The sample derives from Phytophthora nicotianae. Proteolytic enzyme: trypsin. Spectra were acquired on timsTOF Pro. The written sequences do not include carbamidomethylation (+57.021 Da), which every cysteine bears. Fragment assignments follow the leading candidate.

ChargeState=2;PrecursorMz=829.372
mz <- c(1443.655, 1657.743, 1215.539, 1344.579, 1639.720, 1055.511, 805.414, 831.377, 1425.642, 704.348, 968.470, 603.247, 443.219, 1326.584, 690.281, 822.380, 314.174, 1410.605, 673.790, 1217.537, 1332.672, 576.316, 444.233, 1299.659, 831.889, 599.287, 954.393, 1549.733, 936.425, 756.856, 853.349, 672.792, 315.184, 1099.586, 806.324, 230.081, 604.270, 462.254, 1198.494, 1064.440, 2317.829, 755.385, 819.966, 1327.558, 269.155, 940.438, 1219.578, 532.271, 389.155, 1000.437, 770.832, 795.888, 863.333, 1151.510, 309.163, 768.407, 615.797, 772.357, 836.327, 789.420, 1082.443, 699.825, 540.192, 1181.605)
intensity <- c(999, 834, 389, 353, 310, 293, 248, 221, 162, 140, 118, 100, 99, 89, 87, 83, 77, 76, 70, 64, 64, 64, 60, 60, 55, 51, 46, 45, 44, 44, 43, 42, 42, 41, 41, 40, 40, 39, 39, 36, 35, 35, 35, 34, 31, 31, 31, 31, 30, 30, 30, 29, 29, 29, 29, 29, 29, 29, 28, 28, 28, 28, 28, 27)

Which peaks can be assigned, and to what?
y(4) 462.25
y(6) 704.35
y(7) 805.41
y(8) 968.47
y(9) 1055.51
y(10) 1215.54
y(11) 1344.58
y(11)++ 672.79
y(12) 1443.66
b(3) 314.17
b(4) 443.22
b(5) 603.25
b(6) 690.28
b(7) 853.35
b(8) 954.39
b(9) 1082.44
b(12) 1410.61
y(10)-NH3 1198.49
y(11)-H2O 1326.58
y(11)-NH3 1327.56
y(12)-H2O 1425.64
b(9)-H2O 1064.44
p 1657.74
internal ND 230.08

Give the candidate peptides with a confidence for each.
{"DVVECSYTQNDVTK": 0.99}

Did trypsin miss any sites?
Missed sites: 0.

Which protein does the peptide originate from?
Malate dehydrogenase (AM587_10008655, W2GZQ5), residues 269 to 282 (other genes whose proteins hold it: 1).

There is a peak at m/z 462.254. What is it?
That peak, m/z 462.254, is y(4): the last 4 residues (DVTK), charge 1+.